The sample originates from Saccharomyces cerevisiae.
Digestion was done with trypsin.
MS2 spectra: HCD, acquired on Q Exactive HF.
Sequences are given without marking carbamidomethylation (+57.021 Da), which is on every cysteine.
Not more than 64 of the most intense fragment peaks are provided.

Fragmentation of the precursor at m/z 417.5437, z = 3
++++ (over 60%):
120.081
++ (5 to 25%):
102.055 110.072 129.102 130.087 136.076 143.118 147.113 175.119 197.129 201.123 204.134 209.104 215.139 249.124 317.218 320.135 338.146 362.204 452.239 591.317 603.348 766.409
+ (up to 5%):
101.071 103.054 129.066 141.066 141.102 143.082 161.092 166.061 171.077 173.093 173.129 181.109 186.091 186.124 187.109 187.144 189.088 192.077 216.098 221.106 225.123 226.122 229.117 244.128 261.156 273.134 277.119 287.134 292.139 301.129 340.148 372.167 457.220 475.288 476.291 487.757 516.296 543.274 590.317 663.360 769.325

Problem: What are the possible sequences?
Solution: {"FEAHYGQTLGK": "99%"}

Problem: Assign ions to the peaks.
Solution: 101.071 is Q immonium | 102.055 is E immonium | 110.072 is H immonium | 120.081 is F immonium | 129.102 is y1-18 | 130.087 is y1-17 | 136.076 is Y immonium | 147.113 is y1 | 181.109 is int. AH-28 | 186.124 is y2-18 | 187.109 is y2-17 | 187.144 is int. TL-28 | 197.129 is int. TL-18 | 201.123 is y4-17^2 | 204.134 is y2 | 209.104 is int. AH | 215.139 is int. TL | 249.124 is a2 | 273.134 is int. HY-28 | 277.119 is b2 | 287.134 is int. GQT | 301.129 is int. HY | 317.218 is y3 | 320.135 is int. EAH-18 | 338.146 is int. EAH | 372.167 is int. AHY | 452.239 is y8^2 | 487.757 is y9^2 | 543.274 is y10-18^2 | 603.348 is y6 | 766.409 is y7

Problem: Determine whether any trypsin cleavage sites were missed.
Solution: No missed cleavages.

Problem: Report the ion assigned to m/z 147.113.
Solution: That peak, m/z 147.113, is y1: the last residue (K), charge 1+.